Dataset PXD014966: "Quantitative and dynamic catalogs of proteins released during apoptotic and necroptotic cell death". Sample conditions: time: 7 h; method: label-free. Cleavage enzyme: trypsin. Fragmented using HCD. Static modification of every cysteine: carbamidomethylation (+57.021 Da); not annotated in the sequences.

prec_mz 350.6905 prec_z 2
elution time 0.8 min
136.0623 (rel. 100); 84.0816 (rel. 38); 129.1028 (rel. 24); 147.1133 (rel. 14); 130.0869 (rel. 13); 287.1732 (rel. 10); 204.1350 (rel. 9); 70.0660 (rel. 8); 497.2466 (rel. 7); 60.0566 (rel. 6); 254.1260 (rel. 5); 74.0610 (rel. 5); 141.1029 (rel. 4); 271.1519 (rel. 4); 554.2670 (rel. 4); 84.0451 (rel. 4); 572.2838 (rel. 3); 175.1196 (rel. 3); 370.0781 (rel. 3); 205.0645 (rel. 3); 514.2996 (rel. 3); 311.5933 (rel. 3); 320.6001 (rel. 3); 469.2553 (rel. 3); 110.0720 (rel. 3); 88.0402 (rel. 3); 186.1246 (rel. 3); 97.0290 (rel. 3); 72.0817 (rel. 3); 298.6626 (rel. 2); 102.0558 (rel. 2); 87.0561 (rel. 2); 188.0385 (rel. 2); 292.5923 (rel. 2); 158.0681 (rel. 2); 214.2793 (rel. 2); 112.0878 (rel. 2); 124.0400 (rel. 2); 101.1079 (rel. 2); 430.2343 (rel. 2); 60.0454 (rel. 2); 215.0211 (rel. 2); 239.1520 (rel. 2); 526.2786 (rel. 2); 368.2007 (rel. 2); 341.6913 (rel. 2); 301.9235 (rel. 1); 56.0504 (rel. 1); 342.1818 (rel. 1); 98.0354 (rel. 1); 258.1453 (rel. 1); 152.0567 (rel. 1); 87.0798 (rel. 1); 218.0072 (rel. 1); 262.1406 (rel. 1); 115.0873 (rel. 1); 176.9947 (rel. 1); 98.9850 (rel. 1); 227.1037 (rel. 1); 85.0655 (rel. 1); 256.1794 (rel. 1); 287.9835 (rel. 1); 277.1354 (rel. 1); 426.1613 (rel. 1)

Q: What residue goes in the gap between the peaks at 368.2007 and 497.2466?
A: The step is 129.0459; glutamate (E) has residue mass 129.0426 and matches it.

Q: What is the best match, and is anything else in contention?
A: {"RGGPEGK": "highly likely"}

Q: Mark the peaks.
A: 70.0660 immonium P, 84.0451 immonium E-18, 84.0816 immonium K-17, 101.1079 immonium K, 102.0558 immonium E, 112.0878 immonium R-17, 129.1028 y(1)-18, 130.0869 y(1)-17, 147.1133 y(1), 186.1246 y(2)-18, 204.1350 y(2), 254.1260 b(3)-17, 271.1519 b(3), 341.6913 prec-18^2, 342.1818 prec-17^2, 368.2007 b(4), 430.2343 y(4), 469.2553 a(5), 497.2466 b(5), 526.2786 a(6), 554.2670 b(6)

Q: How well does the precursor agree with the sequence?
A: With a calculated m/z of 350.6905, the error comes to +0.1 ppm.